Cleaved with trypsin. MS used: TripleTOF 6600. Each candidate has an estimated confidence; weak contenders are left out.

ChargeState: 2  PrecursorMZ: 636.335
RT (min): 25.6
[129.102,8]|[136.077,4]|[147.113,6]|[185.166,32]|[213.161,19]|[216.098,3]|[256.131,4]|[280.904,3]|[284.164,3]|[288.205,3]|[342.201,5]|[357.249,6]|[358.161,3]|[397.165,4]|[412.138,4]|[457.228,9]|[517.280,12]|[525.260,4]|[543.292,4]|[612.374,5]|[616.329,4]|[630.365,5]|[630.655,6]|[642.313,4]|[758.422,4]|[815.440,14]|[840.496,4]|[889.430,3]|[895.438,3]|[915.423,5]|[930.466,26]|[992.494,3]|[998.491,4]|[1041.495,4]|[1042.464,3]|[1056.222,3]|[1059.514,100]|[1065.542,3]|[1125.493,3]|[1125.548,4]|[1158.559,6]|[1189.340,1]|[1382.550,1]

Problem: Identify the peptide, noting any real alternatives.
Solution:
1) LVEDGQIC(cam)PIK, probability 99%

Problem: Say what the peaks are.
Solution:
mz,ion
129.10,y1-H2O
147.11,y1
185.17,a2
213.16,b2
342.20,b3
357.25,y3
457.23,b4
517.28,y4
630.37,y5
642.31,b6
758.42,y6
815.44,y7
915.42,b8
930.47,y8
1041.50,y9-H2O
1059.51,y9
1125.55,b10

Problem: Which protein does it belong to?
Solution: ATP citrate synthase (CEY00_Acc22894, A0A2R6Q3T3), residues 317 to 327.